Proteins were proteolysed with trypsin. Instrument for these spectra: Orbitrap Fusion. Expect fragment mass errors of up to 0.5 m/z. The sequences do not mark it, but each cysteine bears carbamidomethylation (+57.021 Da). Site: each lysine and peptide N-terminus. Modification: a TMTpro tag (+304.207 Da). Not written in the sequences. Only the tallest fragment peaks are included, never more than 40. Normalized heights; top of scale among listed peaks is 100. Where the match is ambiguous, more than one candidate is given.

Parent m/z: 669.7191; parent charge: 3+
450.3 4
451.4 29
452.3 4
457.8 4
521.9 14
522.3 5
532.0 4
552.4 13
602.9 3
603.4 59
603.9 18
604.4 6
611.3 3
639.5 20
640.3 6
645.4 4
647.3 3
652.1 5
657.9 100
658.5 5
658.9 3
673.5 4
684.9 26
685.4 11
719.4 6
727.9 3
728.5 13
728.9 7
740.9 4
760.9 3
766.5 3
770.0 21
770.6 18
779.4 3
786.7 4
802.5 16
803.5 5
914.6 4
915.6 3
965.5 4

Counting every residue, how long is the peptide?
12 residues in total.

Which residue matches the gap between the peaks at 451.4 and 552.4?
The residue mass of threonine (T) is 101.0, which matches the gap of 101.0.

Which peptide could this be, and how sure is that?
SAPILQQYYSTK (almost certain, 99%)

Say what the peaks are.
603.4 [b8++]; 451.4 [y1+]; 684.9 [b9++]; 770.0 [b11-H2O++]; 639.5 [y3+]; 802.5 [y4+]; 521.9 [b7++]; 552.4 [y2+]; 728.5 [b10++]; 803.5 [y4+ 13C]; 457.8 [b6++]; 673.5 [b4+]; 914.6 [b6+]; 786.7 [b5+]; 452.3 [y1+ 13C]; 965.5 [y5+]; 915.6 [b6+ 13C]

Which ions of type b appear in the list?
b4, b5, b6, b7, b8, b9 and b10.

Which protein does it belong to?
Protein-glutamine gamma-glutamyltransferase 4 (TGM4, A0A5F8AHV0), residues 249 to 260; it is shared, with other genes numbering 1.

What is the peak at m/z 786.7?
The identity of the m/z 786.7 peak is b5+: the first 5 residues (SAPIL), charge 1+.

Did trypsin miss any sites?
It has none.